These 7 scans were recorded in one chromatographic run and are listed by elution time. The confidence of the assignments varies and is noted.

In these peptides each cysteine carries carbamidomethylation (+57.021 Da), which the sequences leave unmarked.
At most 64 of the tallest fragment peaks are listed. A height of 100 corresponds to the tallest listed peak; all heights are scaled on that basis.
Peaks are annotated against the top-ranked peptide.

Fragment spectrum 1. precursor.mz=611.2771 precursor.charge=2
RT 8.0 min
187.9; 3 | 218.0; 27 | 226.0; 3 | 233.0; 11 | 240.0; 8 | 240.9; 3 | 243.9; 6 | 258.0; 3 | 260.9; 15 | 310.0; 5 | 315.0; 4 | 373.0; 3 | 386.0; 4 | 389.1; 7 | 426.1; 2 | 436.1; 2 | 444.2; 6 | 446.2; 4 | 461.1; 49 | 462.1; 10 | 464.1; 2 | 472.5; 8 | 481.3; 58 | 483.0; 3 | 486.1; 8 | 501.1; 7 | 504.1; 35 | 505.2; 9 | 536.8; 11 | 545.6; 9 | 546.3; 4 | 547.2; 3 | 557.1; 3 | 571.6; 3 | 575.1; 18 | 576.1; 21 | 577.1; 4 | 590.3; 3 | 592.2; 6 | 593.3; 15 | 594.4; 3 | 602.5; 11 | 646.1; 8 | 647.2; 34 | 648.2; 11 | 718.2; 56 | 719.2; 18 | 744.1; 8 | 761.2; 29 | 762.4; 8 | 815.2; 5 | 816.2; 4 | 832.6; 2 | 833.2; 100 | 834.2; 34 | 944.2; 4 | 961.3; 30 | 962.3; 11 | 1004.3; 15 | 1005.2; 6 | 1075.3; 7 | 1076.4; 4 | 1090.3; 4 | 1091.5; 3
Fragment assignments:
y2	218.0
y4	461.1
y5	576.1
y6	647.2
y7	718.2
y8	833.2
y9	961.3
y9++	481.3
y10	1090.3
y10++	545.6
b2	260.9
b3	389.1
b4	504.1
b5	575.1
b6	646.1
b7	761.2
b9	1004.3
b10	1075.3
y8-H2O	815.2
y9-NH3	944.2
y10-H2O++	536.8
b4-H2O	486.1
b5-H2O	557.1
b7-NH3	744.1
a2	233.0
y4 iso1	462.1
b4 iso1	505.2
y5 iso1	577.1
y6 iso1	648.2
y7 iso1	719.2
b7 iso1	762.4
y8 iso1	834.2
y9 iso1	962.3
b9 iso1	1005.2
b10 iso1	1076.4
y10 iso1	1091.5
First choice: MEKDAADNEAK (confidence 99%)
Modifications: none | Calculated mass: 1220.5343 Da | Explained intensity: 84% | From protein: FKBP-type peptidyl-prolyl cis-trans isomerase FkpA (fkpA, P65765) | Location: 117-127 | Measured neutral mass: 1220.540 Da

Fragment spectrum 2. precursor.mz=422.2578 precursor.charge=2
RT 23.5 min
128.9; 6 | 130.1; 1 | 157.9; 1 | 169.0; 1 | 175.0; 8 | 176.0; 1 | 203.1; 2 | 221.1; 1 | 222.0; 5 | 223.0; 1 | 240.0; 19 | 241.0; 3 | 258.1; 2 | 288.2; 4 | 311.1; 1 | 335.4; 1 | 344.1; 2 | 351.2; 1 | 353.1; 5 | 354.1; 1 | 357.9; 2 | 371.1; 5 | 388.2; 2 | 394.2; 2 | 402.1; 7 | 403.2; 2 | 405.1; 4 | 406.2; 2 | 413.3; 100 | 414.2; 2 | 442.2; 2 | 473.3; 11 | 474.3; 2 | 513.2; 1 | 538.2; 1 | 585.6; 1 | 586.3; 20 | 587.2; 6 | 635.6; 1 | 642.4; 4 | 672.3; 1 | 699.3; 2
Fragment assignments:
y1	175.0
y2	288.2
y3	402.1
y4	473.3
y5	586.3
y6++	357.9
b2	258.1
b3	371.1
b4	442.2
b2-H2O	240.0
b3-H2O	353.1
p-H2O++	413.3
y3 iso1	403.2
y4 iso1	474.3
y5 iso1	587.2
First choice: EKLANLR (confidence 99%)
Modifications: none | Calculated mass: 842.4974 Da | Explained intensity: 78% | From protein: Lysine--tRNA ligase (lysS, Q8XD57) | Location: 24-30 | Measured neutral mass: 842.501 Da

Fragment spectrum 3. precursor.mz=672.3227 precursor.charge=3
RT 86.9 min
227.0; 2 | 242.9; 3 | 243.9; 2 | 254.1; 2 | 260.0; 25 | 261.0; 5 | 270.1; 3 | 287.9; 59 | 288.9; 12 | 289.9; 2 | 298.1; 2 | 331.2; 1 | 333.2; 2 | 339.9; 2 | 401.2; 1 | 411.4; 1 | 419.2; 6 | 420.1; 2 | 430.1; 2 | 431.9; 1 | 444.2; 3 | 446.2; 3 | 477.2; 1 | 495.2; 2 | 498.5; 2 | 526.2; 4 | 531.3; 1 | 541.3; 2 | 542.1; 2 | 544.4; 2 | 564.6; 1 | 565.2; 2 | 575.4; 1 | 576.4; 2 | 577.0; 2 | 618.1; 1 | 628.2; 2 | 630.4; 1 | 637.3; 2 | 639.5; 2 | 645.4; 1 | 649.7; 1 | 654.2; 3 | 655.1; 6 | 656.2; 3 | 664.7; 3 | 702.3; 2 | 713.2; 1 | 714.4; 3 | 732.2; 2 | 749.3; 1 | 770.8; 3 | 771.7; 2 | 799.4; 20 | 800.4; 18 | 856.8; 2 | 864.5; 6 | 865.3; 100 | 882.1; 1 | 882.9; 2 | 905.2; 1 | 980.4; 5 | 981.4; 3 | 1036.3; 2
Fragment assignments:
y13++	799.4
y14++	864.5
b3	287.9
b4	419.2
b3-H2O	270.1
a3	260.0
b4 iso1	420.1
First choice: ETGMTPSQWRHLNSQKD (confidence 90%)
Modifications: none | Calculated mass: 2013.9327 Da | Explained intensity: 33% | From protein: HTH-type transcriptional activator RhaR (rhaR, Q8X7B3) | Location: 266-282 | Measured neutral mass: 2013.946 Da

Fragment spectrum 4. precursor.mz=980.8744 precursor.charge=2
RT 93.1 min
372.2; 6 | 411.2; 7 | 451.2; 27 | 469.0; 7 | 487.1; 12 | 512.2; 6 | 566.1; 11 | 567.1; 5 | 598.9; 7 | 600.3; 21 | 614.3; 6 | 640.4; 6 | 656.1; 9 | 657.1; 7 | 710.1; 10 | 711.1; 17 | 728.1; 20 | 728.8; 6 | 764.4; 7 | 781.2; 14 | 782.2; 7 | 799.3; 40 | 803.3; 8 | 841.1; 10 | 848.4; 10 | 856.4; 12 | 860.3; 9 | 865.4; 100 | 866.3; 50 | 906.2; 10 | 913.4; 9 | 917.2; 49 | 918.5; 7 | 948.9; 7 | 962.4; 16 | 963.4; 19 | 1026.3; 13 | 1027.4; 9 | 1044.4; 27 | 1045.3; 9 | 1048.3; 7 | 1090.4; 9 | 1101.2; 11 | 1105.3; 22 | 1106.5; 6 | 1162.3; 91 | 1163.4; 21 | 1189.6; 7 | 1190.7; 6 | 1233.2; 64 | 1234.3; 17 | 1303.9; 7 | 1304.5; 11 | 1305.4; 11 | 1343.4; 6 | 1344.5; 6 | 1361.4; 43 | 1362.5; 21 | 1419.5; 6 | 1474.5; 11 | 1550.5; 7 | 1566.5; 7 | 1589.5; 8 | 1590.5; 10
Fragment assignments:
y4	411.2
y6	598.9
y7	656.1
y8	803.3
y9	860.3
y10	917.2
y11	1048.3
y12	1105.3
y13	1162.3
y14	1233.2
y15	1304.5
y16	1361.4
y17	1474.5
y18	1589.5
b4	372.2
b5	487.1
b6	600.3
b8	728.1
b9	799.3
b10	856.4
b11	913.4
b12	1044.4
b13	1101.2
b17	1419.5
b18	1550.5
y16-H2O	1343.4
b5-H2O	469.0
b8-H2O	710.1
b8-NH3	711.1
b9-H2O	781.2
b12-H2O	1026.3
b16-H2O	1344.5
b19-NH3	1590.5
b12-H2O iso1	1027.4
b12 iso1	1045.3
y12 iso1	1106.5
y13 iso1	1163.4
y14 iso1	1234.3
First choice: NDAADLGAAGGMGGM[+15.9949]GGMGGM[+15.9949]M (confidence 60%); else NDAADLGAAGGMGGM[+15.9949]GGM[+15.9949]GGMM (confidence 30%)
The doubt is over which residue is modified.
From protein: Chaperonin GroEL (groEL, P0A6F7) | Location: 527-548 | Measured neutral mass: 1959.734 Da

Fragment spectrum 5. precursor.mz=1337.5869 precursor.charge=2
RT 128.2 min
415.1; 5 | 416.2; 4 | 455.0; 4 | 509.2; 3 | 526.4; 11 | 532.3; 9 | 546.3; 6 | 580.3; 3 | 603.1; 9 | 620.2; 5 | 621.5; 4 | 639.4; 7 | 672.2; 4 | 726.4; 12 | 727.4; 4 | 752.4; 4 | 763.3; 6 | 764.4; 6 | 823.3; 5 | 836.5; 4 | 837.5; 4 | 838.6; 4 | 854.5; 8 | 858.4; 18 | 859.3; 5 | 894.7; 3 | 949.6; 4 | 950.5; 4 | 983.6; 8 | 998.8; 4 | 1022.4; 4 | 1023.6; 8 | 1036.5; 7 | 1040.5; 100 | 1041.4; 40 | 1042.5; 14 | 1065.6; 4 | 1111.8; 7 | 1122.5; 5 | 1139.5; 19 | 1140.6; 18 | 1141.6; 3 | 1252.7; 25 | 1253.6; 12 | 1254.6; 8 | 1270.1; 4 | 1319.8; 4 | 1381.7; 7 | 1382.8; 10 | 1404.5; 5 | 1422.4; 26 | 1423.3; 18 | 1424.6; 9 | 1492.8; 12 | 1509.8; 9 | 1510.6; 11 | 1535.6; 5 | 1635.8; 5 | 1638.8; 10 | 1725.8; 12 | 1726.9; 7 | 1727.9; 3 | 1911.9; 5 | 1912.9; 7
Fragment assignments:
y4	532.3
y6	726.4
y7	854.5
y8	983.6
y9	1040.5
y10	1139.5
y11	1252.7
y12	1381.7
y13	1509.8
y14	1638.8
y15	1725.8
y16	1911.9
b4	415.1
b5	546.3
b6	603.1
b7	763.3
b8	949.6
b12	1422.4
b13	1535.6
y7-H2O	836.5
y7-NH3	837.5
y9-H2O	1022.4
y9-NH3	1023.6
y10-NH3	1122.5
y13-NH3	1492.8
b12-H2O	1404.5
y6 iso1	727.4
y9 iso1	1041.4
y11 iso1	1253.6
b12 iso1	1423.3
y15 iso1	1726.9
y16 iso1	1912.9
First choice: [-17.0265]-QTMAMGCWSEQELVGEQGHWQAK (confidence 99%)
Modifications: cyclisation to pyroglutamate on the N-terminus | Calculated mass: 2673.1410 Da | Explained intensity: 67% | From protein: UDP-N-acetylmuramate--L-alanyl-gamma-D-glutamyl-meso-2,6-diaminoheptandioate ligase (mpl, P37773) | Location: 228-250 | Measured neutral mass: 2673.159 Da

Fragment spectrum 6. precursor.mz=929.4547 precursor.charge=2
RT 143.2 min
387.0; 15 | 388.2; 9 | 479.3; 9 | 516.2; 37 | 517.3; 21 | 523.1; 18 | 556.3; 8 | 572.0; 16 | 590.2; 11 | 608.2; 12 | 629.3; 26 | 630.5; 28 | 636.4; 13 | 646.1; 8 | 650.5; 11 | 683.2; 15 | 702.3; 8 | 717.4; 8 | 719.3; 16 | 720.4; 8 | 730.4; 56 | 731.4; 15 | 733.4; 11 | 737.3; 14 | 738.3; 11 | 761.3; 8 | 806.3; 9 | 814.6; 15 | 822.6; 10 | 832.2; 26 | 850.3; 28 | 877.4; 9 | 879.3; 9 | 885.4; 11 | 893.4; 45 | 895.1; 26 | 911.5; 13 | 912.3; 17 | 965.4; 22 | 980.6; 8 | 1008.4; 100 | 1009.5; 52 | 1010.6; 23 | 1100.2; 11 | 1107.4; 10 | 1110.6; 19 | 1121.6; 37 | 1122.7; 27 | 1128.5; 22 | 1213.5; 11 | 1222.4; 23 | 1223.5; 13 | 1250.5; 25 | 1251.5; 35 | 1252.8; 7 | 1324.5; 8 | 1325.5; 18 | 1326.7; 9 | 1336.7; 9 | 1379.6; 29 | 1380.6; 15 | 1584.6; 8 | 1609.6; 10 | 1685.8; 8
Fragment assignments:
y5	646.1
y6	761.3
y9	1107.4
y10	1222.4
b5	523.1
b6	636.4
b12	1325.5
y3-NH3	387.0
y4-NH3	516.2
b7-H2O	733.4
a6	608.2
y10 iso1	1223.5
b12 iso1	1326.7
First choice: [-17.0265]-QIINAIDNMTDIEQEK (confidence 90%)
Modifications: cyclisation to pyroglutamate on the N-terminus | Calculated mass: 1856.8826 Da | Explained intensity: 17% | From protein: Uncharacterized protein YfeD (yfeD, P27238) | Location: 92-107 | Measured neutral mass: 1856.895 Da

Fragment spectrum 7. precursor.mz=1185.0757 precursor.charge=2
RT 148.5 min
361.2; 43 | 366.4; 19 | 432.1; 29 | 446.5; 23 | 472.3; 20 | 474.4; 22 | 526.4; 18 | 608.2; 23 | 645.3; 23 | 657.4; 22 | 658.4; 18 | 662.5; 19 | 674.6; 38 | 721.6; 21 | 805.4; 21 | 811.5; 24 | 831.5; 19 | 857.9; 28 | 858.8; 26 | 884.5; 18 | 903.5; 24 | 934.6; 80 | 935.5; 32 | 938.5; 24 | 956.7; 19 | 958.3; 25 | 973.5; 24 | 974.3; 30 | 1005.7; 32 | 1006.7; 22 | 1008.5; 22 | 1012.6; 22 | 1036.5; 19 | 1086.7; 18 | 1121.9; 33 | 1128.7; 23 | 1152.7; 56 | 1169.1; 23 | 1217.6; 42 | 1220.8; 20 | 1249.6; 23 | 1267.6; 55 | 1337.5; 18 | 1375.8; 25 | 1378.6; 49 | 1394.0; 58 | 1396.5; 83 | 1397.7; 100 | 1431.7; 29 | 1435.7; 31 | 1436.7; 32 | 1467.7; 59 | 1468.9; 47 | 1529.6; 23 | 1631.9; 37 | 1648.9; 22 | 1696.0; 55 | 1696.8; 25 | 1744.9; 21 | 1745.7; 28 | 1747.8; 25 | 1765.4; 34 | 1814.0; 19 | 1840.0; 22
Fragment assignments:
y3	361.2
y4	474.4
y6	674.6
y7	805.4
y8	934.6
y9	1005.7
y10	1152.7
y11	1267.6
y12	1396.5
y13	1467.7
b9	973.5
b11	1217.6
b13	1435.7
b15	1696.0
y6-NH3	657.4
y11-H2O	1249.6
y16-NH3	1840.0
b4-H2O	366.4
b6-H2O	608.2
b8-H2O	884.5
b9-NH3	956.7
y8 iso1	935.5
y9 iso1	1006.7
b13 iso1	1436.7
b15 iso1	1696.8
First choice: TNPAELLYAEDFAEMSLIEGR (confidence 99%)
Modifications: none | Calculated mass: 2368.1257 Da | Explained intensity: 45% | From protein: DNA mismatch repair protein MutS (mutS, Q9S6P8) | Location: 173-193 | Measured neutral mass: 2368.137 Da

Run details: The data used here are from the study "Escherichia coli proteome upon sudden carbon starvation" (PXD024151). organism=Escherichia coli. The study compares the proteome of Escherichia coli in exponential growth in LB with cells that were suddenly shifted to carbon-free M9 salts for 4 hours. Each condition has two biological replicates, analysed label-free. Sample details: material: cells. Digestion was done with trypsin. The instrument in this experiment was LTQ Orbitrap Elite; ions were fragmented by CID. Fragment masses are of low resolution, good to about 0.5 m/z.